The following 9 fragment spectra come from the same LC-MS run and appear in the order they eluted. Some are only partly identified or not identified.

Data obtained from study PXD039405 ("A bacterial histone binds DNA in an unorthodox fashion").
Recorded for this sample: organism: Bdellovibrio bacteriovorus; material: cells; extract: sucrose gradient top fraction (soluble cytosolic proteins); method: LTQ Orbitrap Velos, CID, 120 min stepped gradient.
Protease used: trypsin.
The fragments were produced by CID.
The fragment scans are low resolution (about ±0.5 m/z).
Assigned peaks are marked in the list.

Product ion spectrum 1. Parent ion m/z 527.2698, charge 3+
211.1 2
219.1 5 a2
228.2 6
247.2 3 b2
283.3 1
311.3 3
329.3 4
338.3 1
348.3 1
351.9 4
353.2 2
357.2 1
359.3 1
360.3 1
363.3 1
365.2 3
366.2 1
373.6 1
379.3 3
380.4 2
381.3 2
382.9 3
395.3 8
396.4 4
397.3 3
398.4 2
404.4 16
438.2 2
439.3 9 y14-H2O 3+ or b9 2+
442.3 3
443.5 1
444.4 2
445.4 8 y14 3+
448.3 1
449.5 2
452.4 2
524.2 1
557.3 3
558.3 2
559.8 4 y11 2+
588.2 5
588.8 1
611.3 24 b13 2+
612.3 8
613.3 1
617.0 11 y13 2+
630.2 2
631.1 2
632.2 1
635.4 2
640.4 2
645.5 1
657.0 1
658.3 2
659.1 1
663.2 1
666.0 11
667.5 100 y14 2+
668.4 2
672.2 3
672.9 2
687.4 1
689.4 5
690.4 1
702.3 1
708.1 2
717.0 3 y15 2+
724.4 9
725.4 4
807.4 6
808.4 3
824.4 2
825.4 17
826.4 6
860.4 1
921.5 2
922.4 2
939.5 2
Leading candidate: FVTGGPM[Oxidation]GDAGLTGRK (prob. 95%)
Mods: oxidation on M7 | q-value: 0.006 | From protein: S-adenosylmethionine synthase (metK, Q6MPK2) | Protein positions: 231-246

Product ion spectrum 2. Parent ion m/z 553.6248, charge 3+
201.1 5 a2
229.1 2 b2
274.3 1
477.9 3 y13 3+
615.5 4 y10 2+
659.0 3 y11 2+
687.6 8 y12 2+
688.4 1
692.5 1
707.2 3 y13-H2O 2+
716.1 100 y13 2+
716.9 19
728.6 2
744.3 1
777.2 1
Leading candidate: DLGGSYVLIGHSERR (prob. 90%)
Mods: none | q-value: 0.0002 | From protein: Triosephosphate isomerase (tpiA, Q6MP18) | Protein positions: 83-97

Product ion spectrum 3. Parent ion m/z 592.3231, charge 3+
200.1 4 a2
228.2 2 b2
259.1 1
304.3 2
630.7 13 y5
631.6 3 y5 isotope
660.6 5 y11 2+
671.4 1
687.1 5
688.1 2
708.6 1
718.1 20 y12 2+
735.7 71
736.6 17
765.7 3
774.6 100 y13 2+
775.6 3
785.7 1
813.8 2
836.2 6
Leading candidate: NILDGTVFREPIIC[Carbamidomethyl]K (prob. 90%)
Mods: carbamidomethylation on C14 | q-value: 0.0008

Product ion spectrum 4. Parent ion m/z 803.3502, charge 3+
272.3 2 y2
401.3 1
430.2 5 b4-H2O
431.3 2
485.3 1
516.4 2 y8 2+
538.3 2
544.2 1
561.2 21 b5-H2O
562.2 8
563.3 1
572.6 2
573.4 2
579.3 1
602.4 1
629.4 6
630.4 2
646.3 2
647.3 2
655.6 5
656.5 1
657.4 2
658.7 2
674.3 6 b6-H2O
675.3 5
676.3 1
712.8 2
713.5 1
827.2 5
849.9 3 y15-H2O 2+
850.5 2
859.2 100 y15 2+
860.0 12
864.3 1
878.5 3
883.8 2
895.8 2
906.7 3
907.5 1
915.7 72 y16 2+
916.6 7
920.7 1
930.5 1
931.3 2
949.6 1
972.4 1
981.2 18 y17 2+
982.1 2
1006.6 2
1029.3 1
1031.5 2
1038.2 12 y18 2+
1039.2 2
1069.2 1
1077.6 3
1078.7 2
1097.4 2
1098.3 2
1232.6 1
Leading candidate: EGFNMILDDGGDLTNMM[Oxidation]HEPR (prob. 50%); EGFNMILDDGGDLTNM[Oxidation]MHEPR (prob. 45%)
From protein: Adenosylhomocysteinase (ahcY, Q6MNC0) | Protein positions: 150-170

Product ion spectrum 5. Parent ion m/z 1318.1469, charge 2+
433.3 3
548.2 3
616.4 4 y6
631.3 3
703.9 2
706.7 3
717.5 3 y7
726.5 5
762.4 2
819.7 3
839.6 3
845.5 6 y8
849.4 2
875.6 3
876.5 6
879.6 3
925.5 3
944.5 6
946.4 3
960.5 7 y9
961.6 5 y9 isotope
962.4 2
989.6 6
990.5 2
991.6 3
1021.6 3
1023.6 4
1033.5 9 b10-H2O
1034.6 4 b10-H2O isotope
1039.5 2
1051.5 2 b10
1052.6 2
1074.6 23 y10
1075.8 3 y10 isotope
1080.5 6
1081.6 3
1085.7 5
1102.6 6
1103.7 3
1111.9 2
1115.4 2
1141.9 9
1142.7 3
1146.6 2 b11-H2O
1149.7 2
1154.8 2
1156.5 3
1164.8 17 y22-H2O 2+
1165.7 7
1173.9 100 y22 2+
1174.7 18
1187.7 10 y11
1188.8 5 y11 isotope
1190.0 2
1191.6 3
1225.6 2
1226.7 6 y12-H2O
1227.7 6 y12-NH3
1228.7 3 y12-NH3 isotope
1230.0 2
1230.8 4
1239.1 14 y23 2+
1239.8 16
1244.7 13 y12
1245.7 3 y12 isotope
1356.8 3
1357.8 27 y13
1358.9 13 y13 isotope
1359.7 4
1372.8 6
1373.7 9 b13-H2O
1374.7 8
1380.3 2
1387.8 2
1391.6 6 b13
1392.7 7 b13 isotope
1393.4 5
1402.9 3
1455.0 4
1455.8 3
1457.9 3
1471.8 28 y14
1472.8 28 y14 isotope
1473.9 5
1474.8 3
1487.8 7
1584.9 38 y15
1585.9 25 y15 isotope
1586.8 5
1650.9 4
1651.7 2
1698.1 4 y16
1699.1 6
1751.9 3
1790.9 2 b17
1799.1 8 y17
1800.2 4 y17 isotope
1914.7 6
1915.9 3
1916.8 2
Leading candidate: ASMPGM[Oxidation]MDTILNLGLNDQTVEGLAK (prob. 50%); ASMPGMM[Oxidation]DTILNLGLNDQTVEGLAK (prob. 35%); ASM[Oxidation]PGMMDTILNLGLNDQTVEGLAK (prob. 10%)

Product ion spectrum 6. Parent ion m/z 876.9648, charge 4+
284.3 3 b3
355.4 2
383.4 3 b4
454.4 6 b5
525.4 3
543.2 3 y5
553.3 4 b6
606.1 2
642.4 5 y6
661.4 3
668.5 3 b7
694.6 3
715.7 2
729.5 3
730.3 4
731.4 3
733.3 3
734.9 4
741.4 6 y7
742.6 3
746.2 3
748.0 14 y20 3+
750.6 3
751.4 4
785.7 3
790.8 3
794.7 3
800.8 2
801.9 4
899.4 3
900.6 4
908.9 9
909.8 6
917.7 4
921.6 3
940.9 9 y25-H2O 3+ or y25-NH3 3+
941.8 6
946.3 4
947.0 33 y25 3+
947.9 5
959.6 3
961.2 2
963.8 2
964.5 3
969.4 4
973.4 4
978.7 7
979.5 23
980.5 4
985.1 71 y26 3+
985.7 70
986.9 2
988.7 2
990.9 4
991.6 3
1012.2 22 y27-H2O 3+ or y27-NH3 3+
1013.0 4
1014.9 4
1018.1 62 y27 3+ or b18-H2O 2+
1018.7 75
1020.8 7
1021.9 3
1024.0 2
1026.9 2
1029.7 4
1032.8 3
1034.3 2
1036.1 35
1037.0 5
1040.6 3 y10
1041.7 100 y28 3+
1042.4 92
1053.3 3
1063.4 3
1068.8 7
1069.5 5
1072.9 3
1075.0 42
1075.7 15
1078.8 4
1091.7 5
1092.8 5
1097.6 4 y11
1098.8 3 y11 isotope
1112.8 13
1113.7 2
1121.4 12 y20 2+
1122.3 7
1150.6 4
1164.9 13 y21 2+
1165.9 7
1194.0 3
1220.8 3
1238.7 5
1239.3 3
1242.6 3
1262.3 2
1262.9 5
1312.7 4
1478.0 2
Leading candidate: GILVAVDNTFM[Oxidation]SPYFQRPLELGADIVVHSATK (prob. 70%); GIIVAVDNTFM[Oxidation]SPYFQRPLELGADIVVHSATK (prob. 30%)

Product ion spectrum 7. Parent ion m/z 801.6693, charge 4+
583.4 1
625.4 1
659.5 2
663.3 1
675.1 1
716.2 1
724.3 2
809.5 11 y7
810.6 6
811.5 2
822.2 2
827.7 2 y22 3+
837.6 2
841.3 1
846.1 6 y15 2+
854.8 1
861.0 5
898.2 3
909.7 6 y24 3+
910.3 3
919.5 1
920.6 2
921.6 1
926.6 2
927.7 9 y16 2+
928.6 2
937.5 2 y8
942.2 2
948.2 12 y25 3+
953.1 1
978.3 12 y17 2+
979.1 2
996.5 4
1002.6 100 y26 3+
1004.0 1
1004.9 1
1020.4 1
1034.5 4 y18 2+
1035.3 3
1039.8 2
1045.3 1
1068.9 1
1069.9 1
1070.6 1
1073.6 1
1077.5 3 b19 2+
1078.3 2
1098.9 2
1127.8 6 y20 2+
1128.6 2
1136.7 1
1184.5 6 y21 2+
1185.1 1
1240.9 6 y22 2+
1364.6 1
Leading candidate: AQYDFVILDALTYAGRLENIQPELDAHK (prob. 99%)
Mods: none | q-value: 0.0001 | From protein: dTDP-glucose 4,6-dehydratase (rmlB, Q6MLY4) | Protein positions: 30-57

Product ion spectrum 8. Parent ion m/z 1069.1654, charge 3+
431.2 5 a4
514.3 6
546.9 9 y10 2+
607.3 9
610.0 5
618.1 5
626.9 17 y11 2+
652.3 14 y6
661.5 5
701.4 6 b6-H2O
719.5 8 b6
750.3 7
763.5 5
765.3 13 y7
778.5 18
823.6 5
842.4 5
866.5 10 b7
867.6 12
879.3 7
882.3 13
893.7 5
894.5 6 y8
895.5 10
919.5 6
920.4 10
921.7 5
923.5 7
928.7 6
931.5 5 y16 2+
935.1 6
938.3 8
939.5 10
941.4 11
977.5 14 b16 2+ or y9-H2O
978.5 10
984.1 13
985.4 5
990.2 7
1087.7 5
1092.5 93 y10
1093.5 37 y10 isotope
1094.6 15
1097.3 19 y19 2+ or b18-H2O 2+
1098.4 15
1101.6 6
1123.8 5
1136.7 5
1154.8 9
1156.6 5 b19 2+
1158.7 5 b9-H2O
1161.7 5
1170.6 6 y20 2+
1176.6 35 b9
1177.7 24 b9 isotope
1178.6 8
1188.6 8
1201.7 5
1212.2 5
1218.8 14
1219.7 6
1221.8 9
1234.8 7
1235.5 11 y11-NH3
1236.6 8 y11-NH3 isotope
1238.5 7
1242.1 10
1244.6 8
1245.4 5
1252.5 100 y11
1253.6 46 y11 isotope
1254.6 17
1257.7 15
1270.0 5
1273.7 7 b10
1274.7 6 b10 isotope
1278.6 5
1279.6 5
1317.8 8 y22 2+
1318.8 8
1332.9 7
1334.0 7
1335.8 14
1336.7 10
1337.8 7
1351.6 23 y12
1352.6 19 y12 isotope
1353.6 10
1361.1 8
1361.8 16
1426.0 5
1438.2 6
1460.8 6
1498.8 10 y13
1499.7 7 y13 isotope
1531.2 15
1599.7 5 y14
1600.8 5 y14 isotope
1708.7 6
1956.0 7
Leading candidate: GKWSIFFFYPADFTFVC[Carbamidomethyl]PTELGDM[Oxidation]ADK (prob. 99%)
Mods: carbamidomethylation on C17 and oxidation on M24 | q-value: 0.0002

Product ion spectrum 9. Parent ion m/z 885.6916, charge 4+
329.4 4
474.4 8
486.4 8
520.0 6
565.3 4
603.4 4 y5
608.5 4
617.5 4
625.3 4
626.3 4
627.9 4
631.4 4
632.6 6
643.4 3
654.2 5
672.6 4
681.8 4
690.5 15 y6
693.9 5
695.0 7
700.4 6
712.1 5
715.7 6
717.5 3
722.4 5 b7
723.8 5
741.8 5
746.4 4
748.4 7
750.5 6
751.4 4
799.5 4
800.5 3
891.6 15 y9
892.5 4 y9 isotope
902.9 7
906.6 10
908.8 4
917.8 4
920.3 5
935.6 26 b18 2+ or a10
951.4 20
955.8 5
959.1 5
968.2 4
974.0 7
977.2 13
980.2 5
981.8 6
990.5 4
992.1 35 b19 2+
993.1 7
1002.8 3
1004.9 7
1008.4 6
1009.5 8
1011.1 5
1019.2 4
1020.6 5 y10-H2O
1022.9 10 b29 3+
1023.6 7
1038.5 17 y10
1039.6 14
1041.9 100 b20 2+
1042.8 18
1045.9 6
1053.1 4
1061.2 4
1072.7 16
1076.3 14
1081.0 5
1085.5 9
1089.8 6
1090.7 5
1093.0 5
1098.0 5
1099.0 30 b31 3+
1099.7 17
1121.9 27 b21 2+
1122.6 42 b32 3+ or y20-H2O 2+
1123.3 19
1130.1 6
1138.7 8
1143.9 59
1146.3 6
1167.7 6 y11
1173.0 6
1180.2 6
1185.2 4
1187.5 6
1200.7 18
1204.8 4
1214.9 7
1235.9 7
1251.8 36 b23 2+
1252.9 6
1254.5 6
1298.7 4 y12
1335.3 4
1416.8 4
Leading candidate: ILGAHMVGPSVSELIHEVIVC[Carbamidomethyl]MEFGGSSEDLAR (prob. 99%)
Mods: carbamidomethylation on C21 | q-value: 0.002 | From protein: Dihydrolipoyl dehydrogenase (B9G79_05640, A0A1Z3N6K9) | Protein positions: 411-443